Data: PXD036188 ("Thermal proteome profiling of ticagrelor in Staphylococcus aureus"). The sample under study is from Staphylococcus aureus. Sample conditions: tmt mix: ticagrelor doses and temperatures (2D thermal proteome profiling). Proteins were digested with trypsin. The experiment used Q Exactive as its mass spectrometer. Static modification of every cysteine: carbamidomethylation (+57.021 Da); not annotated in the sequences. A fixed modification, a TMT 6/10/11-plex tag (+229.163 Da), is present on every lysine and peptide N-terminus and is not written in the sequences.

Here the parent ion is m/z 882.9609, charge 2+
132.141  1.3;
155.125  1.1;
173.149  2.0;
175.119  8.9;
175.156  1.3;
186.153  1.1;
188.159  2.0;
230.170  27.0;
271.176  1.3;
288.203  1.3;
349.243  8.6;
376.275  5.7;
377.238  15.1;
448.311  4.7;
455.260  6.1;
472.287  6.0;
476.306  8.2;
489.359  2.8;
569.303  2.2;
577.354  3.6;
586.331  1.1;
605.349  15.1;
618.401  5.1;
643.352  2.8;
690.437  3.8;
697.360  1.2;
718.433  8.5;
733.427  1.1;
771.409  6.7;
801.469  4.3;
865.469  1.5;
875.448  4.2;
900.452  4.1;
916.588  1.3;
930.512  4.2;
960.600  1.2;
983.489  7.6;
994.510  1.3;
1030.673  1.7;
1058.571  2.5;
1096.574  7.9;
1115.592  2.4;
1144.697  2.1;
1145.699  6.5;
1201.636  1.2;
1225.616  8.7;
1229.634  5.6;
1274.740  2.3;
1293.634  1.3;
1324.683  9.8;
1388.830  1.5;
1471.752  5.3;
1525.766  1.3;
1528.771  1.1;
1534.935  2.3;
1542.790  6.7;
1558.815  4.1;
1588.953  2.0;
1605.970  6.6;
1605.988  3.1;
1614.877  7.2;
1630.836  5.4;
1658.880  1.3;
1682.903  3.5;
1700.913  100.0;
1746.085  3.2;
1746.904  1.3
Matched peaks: 175.12 y1 +R, 288.20 y2 +L, 472.29 y4 +PS, 586.33 y5 +N, 643.35 y6 +G, 771.41 y7 +Q, 900.45 y8 +E, 377.24 b1 +F, 476.31 b2 +V, 605.35 b3 +E, 718.43 b4 +L, 865.47 b5 +M(ox), 994.51 b6 +E, 1293.63 b9 +QGN, 271.18 y2-NH3, 455.26 y4-NH3, 569.30 y5-NH3, 983.49 y9-CH4SO, 1096.57 y10-CH4SO, 1225.62 y11-CH4SO, 1324.68 y12-CH4SO, 801.47 b5-CH4SO, 930.51 b6-CH4SO, 1058.57 b7-CH4SO, 1115.59 b8-CH4SO, 1229.63 b9-CH4SO, 349.24 a1, 448.31 a2, 577.35 a3, 690.44 a4, 230.17 intact tag
Assignment: FVELM(ox)EQGNPSLR
Reliability: 99%
PTMs: oxidation on M5 | Precursor error: -0.4 ppm | Backbone bonds with an ion: 11 of 12 | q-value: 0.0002 | Protein's organism: Staphylococcus aureus | Order not shown by the fragments: P10-S11